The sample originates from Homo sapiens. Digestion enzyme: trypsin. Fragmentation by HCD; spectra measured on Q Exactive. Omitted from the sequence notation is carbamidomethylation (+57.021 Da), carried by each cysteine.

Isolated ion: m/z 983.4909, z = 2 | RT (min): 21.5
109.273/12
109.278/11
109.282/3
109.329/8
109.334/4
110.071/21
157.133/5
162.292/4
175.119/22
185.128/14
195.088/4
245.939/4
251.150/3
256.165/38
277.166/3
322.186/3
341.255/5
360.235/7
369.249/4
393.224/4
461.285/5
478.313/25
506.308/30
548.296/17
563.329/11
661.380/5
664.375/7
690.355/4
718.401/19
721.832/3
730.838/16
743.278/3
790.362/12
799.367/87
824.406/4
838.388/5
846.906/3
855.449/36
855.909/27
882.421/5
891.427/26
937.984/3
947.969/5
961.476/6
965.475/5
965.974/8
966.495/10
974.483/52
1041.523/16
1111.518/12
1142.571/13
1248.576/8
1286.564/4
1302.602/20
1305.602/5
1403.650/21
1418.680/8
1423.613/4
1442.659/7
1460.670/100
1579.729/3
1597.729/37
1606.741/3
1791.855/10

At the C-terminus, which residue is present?
The residue is arginine (R).

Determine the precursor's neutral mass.
1964.967 Da. Working: subtract the proton mass 1.00728 from the m/z, then multiply by 2.

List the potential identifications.
ALALHGTCTGEHGIGMGKR
How sure: 99%

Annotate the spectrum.
immonium H at 110.071, a2 at 157.133, y1 at 175.119, b2 at 185.128, internal HG at 195.088, internal LH at 251.150, b3 at 256.165, internal ALH at 322.186, a4 at 341.255, y3 at 360.235, b4 at 369.249, a5 at 478.313, b5 at 506.308, y5 at 548.296, b6 at 563.329, y6 at 661.380, b7 at 664.375, y7 at 718.401, y14-H2O++ at 721.832, y14++ at 730.838, y15-H2O++ at 790.362, y15++ at 799.367, b8 at 824.406, y16-H2O++ at 846.906, y16++ at 855.909, y17-H2O++ at 882.421, y17++ at 891.427, y18++ at 947.969, y9-H2O at 966.495, precursor-H2O++ at 974.483, y10 at 1041.523, b11 at 1111.518, y11 at 1142.571, b12 at 1248.576, y12 at 1302.602, b13 at 1305.602, y13 at 1403.650, b14 at 1418.680, y14-H2O at 1442.659, y14 at 1460.670, y15-H2O at 1579.729, y15 at 1597.729, b16 at 1606.741, b18 at 1791.855